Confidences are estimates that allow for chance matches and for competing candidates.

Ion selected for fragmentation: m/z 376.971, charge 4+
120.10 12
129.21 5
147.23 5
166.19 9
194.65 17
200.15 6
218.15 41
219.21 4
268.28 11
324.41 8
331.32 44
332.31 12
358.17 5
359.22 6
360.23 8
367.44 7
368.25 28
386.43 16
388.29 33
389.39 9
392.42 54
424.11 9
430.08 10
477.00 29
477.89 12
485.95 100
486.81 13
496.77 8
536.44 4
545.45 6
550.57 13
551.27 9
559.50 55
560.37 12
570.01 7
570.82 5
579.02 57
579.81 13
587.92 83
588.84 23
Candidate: QHIIHIIDFGLAK - 90%
Chemical formula: C71H113N19O17
Bond coverage: 5 of 12
Stretches of unproven order: Q1-D8
Fragment assignments:
147.23  y1 +K
218.15  y2 +A
331.32  y3 +L
166.19  y3++
388.29  y4 +G
194.65  y4++
268.28  y5++ +F
485.95  b8++
324.41  b8+++
559.50  b9++ +F
587.92  b10++ +G
392.42  b10+++
129.21  y1-H2O
200.15  y2-H2O
477.00  b8-H2O++
550.57  b9-H2O++
579.02  b10-H2O++
120.10  Imm-F
389.39  y4 13C

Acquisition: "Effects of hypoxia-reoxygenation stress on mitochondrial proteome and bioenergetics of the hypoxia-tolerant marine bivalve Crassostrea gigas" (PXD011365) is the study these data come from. The biological material was derived from Magallana gigas. Conditions of this sample: material: gill mitochondria; extract: phosphoprotein-enriched mitochondrial proteins. The peptides result from digestion with trypsin. Fragments were measured at unit resolution, so match them within 0.5 m/z.